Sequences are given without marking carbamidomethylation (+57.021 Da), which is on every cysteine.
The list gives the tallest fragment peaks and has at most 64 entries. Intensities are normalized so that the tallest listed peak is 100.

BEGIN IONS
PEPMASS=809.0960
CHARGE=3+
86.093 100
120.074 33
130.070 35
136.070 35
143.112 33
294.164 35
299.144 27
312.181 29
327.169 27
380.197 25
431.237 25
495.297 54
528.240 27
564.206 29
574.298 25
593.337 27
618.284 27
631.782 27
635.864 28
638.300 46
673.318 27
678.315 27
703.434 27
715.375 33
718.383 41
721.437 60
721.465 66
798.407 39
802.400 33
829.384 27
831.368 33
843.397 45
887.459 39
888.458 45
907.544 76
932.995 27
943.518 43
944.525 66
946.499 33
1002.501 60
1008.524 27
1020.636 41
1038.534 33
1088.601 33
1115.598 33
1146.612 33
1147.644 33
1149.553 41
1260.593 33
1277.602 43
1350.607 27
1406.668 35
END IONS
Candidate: APKPTLLWLQQFDTEYSFLK - 90%
Error: -2.8 ppm
Intensity explained: 23%
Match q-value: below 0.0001
Precursor neutral mass: 2424.266 Da
Residues whose order the peaks leave open: A1-T5, T14-K20
Fragment ions: 495.30: b5+, 721.47: b7+, 887.46: y7+, 907.54: b8+, 1002.50: y8+, 1020.64: b9+, 1149.55: y9+, 1260.59: y10-NH3+, 1277.60: y10+

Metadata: Sample organism: Homo sapiens. Digestion enzyme: trypsin. The mass spectrometer used for acquisition was TripleTOF 5600.